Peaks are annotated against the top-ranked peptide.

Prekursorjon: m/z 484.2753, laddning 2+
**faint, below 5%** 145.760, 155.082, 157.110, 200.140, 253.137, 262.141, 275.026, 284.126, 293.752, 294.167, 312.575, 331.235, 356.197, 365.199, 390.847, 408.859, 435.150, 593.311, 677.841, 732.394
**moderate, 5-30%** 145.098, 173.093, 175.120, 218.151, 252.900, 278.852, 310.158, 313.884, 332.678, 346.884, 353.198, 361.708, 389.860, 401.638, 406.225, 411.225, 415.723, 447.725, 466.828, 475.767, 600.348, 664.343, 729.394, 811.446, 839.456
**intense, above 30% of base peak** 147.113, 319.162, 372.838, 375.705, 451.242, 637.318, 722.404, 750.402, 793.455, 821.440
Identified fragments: y(1) (147.113); y(2) (218.151); y(3) (331.235); y(7) (811.446); y(7)++ (406.225); b(2) (294.167); b(4)++ (262.141); b(5) (637.318); b(5)++ (319.162); b(6) (750.402); b(6)++ (375.705); b(7) (821.440); b(7)++ (411.225); y(2)-H2O (200.140); b(4)-H2O++ (253.137); b(5)-H2O++ (310.158); b(6)-H2O (732.394); a(6) (722.404); precursor-NH3++ (475.767)
Best hit: RHQTNLAK
Est. probability: 98%
Not ruled out: none found
PTMs: none
Monoisotopic mass: 966.5359 Da
Matched intensity: 55%
Backbone bonds with an ion: 6 of 7
Neutral mass: 966.536 Da
Order taken from the database: Q3-T4

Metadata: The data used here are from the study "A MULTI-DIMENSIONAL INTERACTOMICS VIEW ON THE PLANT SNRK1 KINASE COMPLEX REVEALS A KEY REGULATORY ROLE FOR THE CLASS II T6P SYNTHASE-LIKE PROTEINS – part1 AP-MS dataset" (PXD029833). Taxon: Arabidopsis thaliana. Protease: trypsin.